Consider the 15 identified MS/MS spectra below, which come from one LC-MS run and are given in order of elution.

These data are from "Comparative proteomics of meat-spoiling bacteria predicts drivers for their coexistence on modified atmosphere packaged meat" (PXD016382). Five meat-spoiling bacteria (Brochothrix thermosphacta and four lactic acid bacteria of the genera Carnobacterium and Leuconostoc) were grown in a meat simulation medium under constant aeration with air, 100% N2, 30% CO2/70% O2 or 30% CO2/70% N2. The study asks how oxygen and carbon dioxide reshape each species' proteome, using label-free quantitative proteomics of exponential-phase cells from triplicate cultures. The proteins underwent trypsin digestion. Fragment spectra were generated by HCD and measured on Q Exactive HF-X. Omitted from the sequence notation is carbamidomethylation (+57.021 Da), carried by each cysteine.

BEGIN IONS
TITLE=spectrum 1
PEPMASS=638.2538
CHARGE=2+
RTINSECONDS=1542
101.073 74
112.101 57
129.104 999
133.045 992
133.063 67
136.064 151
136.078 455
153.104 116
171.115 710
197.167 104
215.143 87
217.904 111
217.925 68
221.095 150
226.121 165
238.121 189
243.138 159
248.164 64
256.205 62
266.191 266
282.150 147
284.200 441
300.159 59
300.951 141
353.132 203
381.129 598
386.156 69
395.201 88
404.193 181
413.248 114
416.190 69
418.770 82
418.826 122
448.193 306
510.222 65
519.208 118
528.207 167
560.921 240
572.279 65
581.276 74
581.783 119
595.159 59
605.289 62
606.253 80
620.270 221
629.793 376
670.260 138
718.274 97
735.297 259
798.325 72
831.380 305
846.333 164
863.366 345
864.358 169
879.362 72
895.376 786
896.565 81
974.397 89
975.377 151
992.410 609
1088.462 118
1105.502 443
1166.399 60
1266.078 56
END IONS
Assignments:
y2 +TK	248.164
y3 +M(+15.99)	395.201
y4 +D	510.222
y5 +C	670.260
y6 +Q	798.325
y7 +P	895.376
y7^2+	448.193
y8^2+ +C	528.207
b2 +YG	221.095
b3 +C	381.129
y1-H2O	129.104
y7-CH4SO	831.380
y7-CH4SO^2+	416.190
y8-H2O^2+	519.208
a3	353.132
precursor-CH4SO^2+	606.253
CPQ internal	386.156
immonium Q	101.073
immonium C(cam)	133.045
immonium Y	136.078
Ranking:
1. YGCPQCDM(+15.99)TK (confident)
PTMs: oxidation on M8
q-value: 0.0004

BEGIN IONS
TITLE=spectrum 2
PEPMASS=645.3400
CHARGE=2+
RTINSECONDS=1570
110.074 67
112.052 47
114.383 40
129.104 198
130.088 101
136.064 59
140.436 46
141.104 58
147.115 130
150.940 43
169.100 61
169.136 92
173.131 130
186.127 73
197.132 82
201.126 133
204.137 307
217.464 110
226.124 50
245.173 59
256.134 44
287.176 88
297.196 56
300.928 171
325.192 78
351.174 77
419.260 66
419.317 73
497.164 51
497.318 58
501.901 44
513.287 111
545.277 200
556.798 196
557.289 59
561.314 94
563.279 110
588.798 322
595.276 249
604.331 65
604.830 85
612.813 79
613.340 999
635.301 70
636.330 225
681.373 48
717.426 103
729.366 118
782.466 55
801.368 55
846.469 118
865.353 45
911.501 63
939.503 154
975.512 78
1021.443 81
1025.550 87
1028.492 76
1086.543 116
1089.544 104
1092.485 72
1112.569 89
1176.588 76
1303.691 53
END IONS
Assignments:
y1 +K	147.115
y2 +G	204.137
y3 +M(+15.99)	351.174
y5 +PL	561.314
y6 +R	717.426
y7 +E	846.469
y8 +E	975.512
y9 +N	1089.544
y9^2+	545.277
y10 +S	1176.588
y10^2+	588.798
b2 +LS	201.126
b6	729.366
b8 +PL	939.503
b9 +M(+15.99)	1086.543
y1-H2O	129.104
y1-NH3	130.088
y2-H2O	186.127
y5-CH4SO	497.318
y7-CH4SO	782.466
y9-CH4SO	1025.550
y10-CH4SO^2+	556.798
b10-H2O^2+	563.279
a2	173.131
a3	287.176
precursor-CH4SO^2+	613.340
precursor-H2O^2+	636.330
Ranking:
1. LSNEERPLM(+15.99)GK (confident)
PTMs: oxidation on M9
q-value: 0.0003
Probably mixed in: VPAGVDDGQQM(+15.99)R/2 at m/z 644.81, with b2 197.132, b4 325.192, y5 635.301, y7 865.353, y10 1092.485

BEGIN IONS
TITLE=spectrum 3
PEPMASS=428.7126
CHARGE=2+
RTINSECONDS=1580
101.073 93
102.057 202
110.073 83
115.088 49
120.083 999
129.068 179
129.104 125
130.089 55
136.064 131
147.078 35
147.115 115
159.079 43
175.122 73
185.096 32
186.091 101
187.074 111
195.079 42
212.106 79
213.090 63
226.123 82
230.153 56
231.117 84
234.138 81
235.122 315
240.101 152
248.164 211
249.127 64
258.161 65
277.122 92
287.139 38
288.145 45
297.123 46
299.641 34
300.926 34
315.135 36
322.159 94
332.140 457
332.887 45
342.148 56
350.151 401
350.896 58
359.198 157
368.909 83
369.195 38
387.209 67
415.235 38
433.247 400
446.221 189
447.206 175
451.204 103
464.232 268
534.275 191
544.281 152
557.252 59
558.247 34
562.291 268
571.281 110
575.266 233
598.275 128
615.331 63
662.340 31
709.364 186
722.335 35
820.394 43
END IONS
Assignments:
y1 +K	147.115
y3 +PD	359.198
y5 +PD	571.281
b2 +GE	187.074
y1-NH3	130.089
a2	159.079
Ranking:
1. GEVPDPDK (probable)
PTMs: none
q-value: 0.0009

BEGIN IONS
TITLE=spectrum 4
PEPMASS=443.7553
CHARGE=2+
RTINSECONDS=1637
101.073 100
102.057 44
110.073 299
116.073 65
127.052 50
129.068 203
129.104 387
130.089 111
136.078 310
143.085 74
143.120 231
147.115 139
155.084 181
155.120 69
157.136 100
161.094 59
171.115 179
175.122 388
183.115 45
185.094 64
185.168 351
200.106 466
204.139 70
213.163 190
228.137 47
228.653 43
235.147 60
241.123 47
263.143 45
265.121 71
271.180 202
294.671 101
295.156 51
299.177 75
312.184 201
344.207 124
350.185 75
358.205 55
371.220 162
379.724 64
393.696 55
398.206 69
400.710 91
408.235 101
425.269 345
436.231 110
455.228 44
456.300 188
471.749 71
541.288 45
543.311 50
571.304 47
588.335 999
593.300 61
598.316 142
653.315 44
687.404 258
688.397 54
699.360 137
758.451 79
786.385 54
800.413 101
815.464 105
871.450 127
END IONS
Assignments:
y1 +R	175.122
y2 +H	312.184
y3 +I	425.269
y4 +Y	588.335
y4^2+	294.671
y5 +V	687.404
y5^2+	344.207
y6^2+ +A	379.724
y7 +G	815.464
y7^2+	408.235
b2 +AG	129.068
b3 +A	200.106
b4 +V	299.177
y2-NH3	295.156
y4-NH3	571.304
a2	101.073
a4	271.180
AV-CO internal	143.120
AV internal	171.115
GAV internal	228.137
VY-CO internal	235.147
VY internal	263.143
immonium H	110.073
immonium Y	136.078
Ranking:
1. AGAVYIHR (confident)
PTMs: none
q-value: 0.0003

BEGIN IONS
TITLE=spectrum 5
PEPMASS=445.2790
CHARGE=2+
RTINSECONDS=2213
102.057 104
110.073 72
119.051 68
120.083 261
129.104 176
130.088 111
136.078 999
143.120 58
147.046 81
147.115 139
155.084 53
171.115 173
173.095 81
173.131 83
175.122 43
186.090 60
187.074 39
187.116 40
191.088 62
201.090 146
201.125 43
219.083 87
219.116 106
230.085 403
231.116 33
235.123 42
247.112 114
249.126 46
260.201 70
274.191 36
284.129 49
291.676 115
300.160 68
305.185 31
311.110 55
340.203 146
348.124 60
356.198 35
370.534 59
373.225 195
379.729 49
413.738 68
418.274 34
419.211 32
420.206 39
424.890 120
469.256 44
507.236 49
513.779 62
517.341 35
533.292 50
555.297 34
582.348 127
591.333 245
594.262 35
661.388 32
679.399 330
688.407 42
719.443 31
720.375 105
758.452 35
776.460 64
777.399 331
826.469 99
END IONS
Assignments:
y1 +K	147.115
y3 +SA	305.185
y4 +L	418.274
y5 +V	517.341
y7 +TT	719.443
y8 +G	776.460
b2 +LG	171.115
y1-H2O	129.104
y1-NH3	130.088
y2-NH3	201.125
y8-H2O	758.452
y8-H2O^2+	379.729
a2	143.120
Ranking:
1. LGTTVLSAK (probable)
PTMs: none
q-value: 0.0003

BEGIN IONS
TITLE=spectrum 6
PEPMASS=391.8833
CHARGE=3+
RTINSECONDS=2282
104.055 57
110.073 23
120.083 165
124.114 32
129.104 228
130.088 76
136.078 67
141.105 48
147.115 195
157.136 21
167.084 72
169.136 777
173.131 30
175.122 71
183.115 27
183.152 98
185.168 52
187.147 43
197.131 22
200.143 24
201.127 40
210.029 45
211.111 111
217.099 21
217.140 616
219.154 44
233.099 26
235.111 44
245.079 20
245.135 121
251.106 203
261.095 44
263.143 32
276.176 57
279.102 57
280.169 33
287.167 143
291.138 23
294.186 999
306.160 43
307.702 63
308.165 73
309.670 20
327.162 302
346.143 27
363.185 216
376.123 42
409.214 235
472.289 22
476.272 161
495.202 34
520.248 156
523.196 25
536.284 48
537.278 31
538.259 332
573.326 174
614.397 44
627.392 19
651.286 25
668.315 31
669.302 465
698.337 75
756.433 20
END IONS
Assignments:
y1 +K	147.115
y5	614.397
y5^2+	307.702
b2 +EM	261.095
y1-NH3	130.088
a2	233.099
immonium M	104.055
Ranking:
1. EMLADPEKLK (probable)
PTMs: none
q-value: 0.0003

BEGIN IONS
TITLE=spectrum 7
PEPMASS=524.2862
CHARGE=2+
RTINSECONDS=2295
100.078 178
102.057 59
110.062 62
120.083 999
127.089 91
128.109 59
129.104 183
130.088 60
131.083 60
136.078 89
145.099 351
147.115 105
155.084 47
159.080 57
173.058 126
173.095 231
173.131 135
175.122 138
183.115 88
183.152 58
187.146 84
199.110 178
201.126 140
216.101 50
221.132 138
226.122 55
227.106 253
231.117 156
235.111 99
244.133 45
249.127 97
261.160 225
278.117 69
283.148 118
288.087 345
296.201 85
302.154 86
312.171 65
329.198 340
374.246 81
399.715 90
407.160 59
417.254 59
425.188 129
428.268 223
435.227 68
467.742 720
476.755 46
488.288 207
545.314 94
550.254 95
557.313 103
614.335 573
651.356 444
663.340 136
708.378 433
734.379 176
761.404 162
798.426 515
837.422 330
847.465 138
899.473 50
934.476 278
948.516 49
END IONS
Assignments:
y1 +R	175.122
y3 +IE	417.254
y4 +Q	545.314
y5 +Y	708.378
y6 +E	837.422
y7 +P	934.476
y7^2+	467.742
a2	183.152
immonium E	102.057
immonium Y	136.078
Ranking:
1. IPEYQIER (confident)
PTMs: none
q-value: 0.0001
Probably mixed in: VTLAIDSSNK/2 at m/z 524.30, with y1 147.115, b2 201.126, y2 261.160, y4 435.227, y5 550.254, y6 663.340, y7 734.379, y8 847.465, y9 948.516

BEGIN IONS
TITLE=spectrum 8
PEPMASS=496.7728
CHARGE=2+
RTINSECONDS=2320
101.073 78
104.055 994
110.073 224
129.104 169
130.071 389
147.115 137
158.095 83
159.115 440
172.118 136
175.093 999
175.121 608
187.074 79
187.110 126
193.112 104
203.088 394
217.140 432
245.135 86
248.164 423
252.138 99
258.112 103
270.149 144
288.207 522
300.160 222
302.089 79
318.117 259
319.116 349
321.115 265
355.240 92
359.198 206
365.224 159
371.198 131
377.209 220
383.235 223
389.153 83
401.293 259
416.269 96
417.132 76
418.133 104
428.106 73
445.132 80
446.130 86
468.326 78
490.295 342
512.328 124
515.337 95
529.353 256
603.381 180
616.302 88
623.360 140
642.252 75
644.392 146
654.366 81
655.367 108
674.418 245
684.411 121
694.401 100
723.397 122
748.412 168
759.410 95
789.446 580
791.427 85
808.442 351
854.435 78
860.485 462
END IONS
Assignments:
y1 +K	147.115
y2 +T	248.164
y3 +E	377.209
y4 +I	490.295
y5 +I	603.381
y6 +A	674.418
y7 +D	789.446
y8 +A	860.485
b2 +MA	203.088
b3 +D	318.117
b4 +A	389.153
y1-H2O	129.104
y3-H2O	359.198
a2	175.093
ADA internal	258.112
DAI internal	300.160
ADAI internal	371.198
immonium M	104.055
Ranking:
1. MADAIIETK selected as M+1 (probable)
PTMs: none

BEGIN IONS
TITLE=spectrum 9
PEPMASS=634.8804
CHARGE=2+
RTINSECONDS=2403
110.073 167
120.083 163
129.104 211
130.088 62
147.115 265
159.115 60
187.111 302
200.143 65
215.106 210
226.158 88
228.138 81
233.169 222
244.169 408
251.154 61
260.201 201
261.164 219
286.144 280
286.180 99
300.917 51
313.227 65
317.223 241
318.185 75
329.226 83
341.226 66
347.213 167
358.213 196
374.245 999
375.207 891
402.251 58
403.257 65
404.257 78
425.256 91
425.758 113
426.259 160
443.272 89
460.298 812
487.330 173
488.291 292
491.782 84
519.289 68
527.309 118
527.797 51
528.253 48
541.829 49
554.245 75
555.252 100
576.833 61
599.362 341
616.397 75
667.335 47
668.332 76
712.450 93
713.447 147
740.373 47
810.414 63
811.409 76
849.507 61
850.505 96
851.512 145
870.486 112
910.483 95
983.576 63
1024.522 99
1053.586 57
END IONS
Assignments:
y8	870.486
y9 +I	983.576
y10^2+ +V	541.829
b2 +SV	187.111
b3 +V	286.180
a2	159.115
immonium H	110.073
Ranking:
1. SVVISGHIITSR (probable)
PTMs: none
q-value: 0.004
Probably mixed in: DVAMHIAAVNPK/2 at m/z 633.35, with y1 147.115, b2 215.106, y2 244.169, b3 286.144, y3 358.213, b5 554.245, y6 599.362, b6 667.335, y7 712.450, y8 849.507

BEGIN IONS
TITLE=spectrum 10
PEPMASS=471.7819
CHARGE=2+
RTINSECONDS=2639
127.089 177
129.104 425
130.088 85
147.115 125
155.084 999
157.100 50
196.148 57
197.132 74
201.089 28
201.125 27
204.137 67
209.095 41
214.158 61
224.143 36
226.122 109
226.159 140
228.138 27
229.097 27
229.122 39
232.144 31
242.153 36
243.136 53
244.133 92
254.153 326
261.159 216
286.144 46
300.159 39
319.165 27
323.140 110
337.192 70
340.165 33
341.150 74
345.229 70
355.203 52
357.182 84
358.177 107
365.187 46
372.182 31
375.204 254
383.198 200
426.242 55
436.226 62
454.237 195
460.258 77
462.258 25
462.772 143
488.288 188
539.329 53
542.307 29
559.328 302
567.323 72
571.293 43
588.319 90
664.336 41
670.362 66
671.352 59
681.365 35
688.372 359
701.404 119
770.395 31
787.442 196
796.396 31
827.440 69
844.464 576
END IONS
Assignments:
y2 +GR	232.144
y3 +L	345.229
y4 +D	460.258
y5 +Q	588.319
y6 +L	701.404
b2 +QL	242.153
y5-NH3	571.293
b2-H2O	224.143
a2	214.158
precursor-H2O^2+	462.772
Ranking:
1. QLLQDLGR (probable)
PTMs: none
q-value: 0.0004

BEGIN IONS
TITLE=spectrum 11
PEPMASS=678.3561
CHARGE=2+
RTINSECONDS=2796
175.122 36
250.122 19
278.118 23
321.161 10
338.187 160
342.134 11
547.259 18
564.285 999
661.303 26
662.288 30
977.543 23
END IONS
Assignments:
y9	977.543
b2 +NY	278.118
b5 +TPA	547.259
a2	250.122
Ranking:
1. NYTPAEIGYSLK (probable)
PTMs: none
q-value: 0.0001

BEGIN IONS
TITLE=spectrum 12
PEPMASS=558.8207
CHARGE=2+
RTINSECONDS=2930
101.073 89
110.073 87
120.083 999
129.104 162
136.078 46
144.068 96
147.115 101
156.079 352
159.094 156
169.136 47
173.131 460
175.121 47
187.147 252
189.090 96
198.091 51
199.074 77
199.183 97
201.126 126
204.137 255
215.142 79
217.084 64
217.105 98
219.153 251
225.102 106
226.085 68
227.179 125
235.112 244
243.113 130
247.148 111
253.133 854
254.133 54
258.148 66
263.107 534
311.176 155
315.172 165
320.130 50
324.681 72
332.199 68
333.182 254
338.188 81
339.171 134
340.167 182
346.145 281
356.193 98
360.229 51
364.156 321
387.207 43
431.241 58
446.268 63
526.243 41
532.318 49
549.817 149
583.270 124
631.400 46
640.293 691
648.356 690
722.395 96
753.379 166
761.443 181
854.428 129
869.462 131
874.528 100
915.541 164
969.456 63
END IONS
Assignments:
y1 +R	175.121
y5	648.356
y5^2+	324.681
y6 +L	761.443
y7 +I	874.528
b2 +QN	243.113
y3-NH3	387.207
b2-H2O	225.102
b2-NH3	226.085
b3-H2O	338.188
b3-NH3	339.171
a1	101.073
precursor-H2O^2+	549.817
immonium F	120.083
Ranking:
1. QNILPFQTR (confident)
PTMs: none
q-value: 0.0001

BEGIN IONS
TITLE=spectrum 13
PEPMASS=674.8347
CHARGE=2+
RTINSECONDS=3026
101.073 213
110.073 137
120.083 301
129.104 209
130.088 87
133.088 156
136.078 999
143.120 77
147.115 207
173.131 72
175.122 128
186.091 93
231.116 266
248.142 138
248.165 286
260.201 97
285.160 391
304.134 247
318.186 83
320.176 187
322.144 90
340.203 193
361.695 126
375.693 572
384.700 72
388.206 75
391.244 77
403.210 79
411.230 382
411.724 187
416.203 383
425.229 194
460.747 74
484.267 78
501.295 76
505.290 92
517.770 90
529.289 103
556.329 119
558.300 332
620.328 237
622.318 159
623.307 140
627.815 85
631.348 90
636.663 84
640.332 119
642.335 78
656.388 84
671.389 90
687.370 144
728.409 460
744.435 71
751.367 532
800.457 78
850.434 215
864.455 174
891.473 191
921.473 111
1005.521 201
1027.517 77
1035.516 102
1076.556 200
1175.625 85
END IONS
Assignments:
y1 +R	175.122
y6	620.328
y7 +M	751.367
y8 +L	864.455
y9 +Y	1027.517
b3 +ASY	322.144
y6-CH4SO	556.329
y7-CH4SO	687.370
y8-CH4SO	800.457
b3-H2O	304.134
immonium Y	136.078
Ranking:
1. ASYYLMGAM(+15.99)LGR (probable)
PTMs: oxidation on M9
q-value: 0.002

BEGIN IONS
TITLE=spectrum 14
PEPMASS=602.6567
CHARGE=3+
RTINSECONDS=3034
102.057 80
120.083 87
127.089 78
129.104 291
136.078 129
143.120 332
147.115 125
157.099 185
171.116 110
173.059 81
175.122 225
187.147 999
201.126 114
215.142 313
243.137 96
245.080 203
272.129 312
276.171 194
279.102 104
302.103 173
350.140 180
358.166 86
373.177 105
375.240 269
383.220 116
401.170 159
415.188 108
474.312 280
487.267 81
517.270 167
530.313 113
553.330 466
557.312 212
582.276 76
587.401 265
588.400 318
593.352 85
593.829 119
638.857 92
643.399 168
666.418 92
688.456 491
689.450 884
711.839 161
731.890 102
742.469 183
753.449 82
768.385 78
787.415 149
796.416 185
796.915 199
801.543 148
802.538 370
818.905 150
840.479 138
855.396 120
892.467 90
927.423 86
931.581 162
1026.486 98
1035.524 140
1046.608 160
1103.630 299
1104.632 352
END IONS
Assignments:
y1 +K	147.115
y9	1035.524
y11^2+ +LK	638.857
y13^2+ +AD	731.890
y14^2+ +E	796.416
b2 +TL	215.142
y1-H2O	129.104
y14-H2O^2+	787.415
a2	187.147
immonium E	102.057
immonium F	120.083
y14^2+ isotope	796.915
Ranking:
1. TLEADLKDGFEQAQLK (probable)
PTMs: none
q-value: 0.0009
Probably mixed in: VGDELTLVVTR/2 at m/z 601.35, with b2 157.099, y1 175.122, b3 272.129, y2 276.171, y3 375.240, b4 401.170, y4 474.312

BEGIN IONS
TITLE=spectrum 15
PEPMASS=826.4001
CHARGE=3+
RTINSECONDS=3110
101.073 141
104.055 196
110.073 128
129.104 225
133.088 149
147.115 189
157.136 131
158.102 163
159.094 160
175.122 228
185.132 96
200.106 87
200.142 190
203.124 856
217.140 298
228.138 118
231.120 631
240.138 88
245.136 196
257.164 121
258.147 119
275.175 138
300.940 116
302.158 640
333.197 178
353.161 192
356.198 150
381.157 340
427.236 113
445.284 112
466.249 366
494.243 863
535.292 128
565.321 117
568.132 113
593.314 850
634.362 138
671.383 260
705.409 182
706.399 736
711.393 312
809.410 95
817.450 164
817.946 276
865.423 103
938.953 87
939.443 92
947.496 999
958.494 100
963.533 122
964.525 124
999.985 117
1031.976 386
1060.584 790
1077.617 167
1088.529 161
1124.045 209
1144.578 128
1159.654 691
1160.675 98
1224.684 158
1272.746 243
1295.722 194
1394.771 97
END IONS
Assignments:
y1 +K	147.115
y2 +Q	275.175
y4 +AV	445.284
y6 +PE	671.383
y9 +DTA	958.494
y10 +W	1144.578
y15^2+	865.423
y16^2+ +M(+15.99)	938.953
y18^2+ +GE	1031.976
y19^2+ +L	1088.529
y20^2+ +A	1124.045
b2 +MV	231.120
b3 +A	302.158
y1-H2O	129.104
y2-H2O	257.164
y2-NH3	258.147
y18-CH4SO^2+	999.985
a2	203.124
immonium Q	101.073
immonium M	104.055
immonium H	110.073
immonium W	159.094
Ranking:
1. MVALGEM(+15.99)GLDYHWDTAPEAVQK (probable)
PTMs: oxidation on M7
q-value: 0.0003
Probably mixed in: AGDHLVLPTDVTTWK/2 at m/z 826.95, with y2 333.197, b4 381.157, b5 494.243, y4 535.292, b6 593.314, y5 634.362, b7 706.399, y8 947.496, y9 1060.584, y10 1159.654, y11 1272.746